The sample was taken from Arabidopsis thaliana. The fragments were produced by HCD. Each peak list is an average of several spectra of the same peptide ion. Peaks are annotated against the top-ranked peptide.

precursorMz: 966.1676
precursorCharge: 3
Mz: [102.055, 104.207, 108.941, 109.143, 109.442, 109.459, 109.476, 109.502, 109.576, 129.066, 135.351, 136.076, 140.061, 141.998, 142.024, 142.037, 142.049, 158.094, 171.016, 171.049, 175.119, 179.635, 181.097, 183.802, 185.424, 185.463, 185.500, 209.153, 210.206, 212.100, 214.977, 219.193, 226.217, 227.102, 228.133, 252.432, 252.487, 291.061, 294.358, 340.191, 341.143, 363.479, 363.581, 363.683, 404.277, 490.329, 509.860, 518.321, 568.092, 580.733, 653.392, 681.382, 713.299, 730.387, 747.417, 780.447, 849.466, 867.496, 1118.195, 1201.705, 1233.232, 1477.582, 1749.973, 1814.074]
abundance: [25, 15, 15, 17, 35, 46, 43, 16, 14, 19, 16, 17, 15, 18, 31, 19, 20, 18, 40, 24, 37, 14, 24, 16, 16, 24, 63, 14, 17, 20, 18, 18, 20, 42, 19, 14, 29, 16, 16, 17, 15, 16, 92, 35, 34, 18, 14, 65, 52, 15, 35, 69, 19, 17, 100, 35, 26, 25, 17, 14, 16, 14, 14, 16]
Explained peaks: 102.055 = imm E, 136.076 = imm Y, 158.094 = y1-NH3, 175.119 = y1, 404.277 = b1, 490.329 = a2, 518.321 = b2, 653.392 = a3, 681.382 = b3, 730.387 = y6-NH3, 747.417 = y6, 780.447 = b4, 849.466 = b5-H2O, 867.496 = b5
Best hit: (itraq8)-VNYVSPELLEEQVETDPTVQFR
Certainty: 0.90
Competing matches: none
Calculated monoisotopic mass: 2895.4809 Da
Share of listed intensity explained: 31%
Backbone bonds with an ion: 7 of 21